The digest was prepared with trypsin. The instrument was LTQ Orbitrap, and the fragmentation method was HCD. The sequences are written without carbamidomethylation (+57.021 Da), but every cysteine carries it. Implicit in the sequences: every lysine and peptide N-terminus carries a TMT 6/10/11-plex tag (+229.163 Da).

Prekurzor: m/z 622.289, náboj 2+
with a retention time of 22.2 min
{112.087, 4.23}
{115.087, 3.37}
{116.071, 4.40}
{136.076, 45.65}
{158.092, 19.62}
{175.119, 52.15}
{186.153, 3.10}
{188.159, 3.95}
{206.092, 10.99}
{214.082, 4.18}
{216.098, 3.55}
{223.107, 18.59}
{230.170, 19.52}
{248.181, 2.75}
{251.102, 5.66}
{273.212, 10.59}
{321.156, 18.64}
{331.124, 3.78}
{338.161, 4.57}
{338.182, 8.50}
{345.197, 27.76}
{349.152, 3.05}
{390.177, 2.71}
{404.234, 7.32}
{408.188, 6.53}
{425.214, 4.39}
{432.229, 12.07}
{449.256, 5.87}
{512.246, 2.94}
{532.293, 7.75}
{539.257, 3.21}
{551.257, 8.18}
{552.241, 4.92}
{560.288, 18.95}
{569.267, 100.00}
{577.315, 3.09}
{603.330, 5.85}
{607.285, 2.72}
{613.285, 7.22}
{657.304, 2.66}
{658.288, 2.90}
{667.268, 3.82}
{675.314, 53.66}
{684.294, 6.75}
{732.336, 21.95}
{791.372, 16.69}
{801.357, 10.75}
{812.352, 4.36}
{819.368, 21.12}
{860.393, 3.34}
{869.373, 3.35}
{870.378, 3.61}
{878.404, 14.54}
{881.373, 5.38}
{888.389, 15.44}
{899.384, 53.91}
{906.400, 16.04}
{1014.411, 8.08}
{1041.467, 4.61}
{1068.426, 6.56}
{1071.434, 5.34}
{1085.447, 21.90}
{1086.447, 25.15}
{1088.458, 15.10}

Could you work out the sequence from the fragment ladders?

With m/z 622.289 and charge 2+, the precursor has a neutral mass of 1242.563 Da.

y-ion ladder, read starting at the C-terminus, from H2O plus a proton (19.018):
y1 175.119: +156.101 = R
y2 338.182: +163.063 = Y
y3 425.214: +87.032 = S
y4 512.246: +87.032 = S
y5 569.267: +57.021 = G
y6 684.294: +115.027 = D
y7 812.352: +128.058 = Q
y8 899.384: +87.032 = S
End of the y ladder to MH+: 344.19 = D with the terminal +229.16

We read the b series from the N-terminus, starting from a proton (1.007):
b1 345.197: +344.190 = D with the terminal +229.16
b2 432.229: +87.032 = S
b3 560.288: +128.059 = Q
b4 675.314: +115.026 = D
b5 732.336: +57.022 = G
b6 819.368: +87.032 = S
b7 906.400: +87.032 = S
Last b ion to whole peptide (MH+, less water): 319.16 = perhaps R + Y (order unknown)

The peptide assignment is DSQDGSSYR, for which the calculated mass is 1242.568 Da.

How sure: very strong
Explained peaks: y1 at 175.119 | y2 at 338.182 | y3 at 425.214 | y4 at 512.246 | y5 at 569.267 | y6 at 684.294 | y7 at 812.352 | y8 at 899.384 | b1 at 345.197 | b2 at 432.229 | b3 at 560.288 | b4 at 675.314 | b5 at 732.336 | b6 at 819.368 | b7 at 906.400 | y1-17 at 158.092 | y2-17 at 321.156 | y3-17 at 408.188 | y5-18 at 551.257 | y5-17 at 552.241 | y6-17 at 667.268 | y8-18 at 881.373 | b4-18 at 657.304 | b4-17 at 658.288 | b6-18 at 801.357 | b7-18 at 888.389 | a2 at 404.234 | a3 at 532.293 | a6 at 791.372 | a7 at 878.404 | precursor-18^2 at 613.285 | int(SQ) at 216.098 | int(SY-28) at 223.107 | int(SY) at 251.102 | int(SQD) at 331.124 | imm(R-17) at 112.087 | imm(Y) at 136.076 | tag ion at 230.170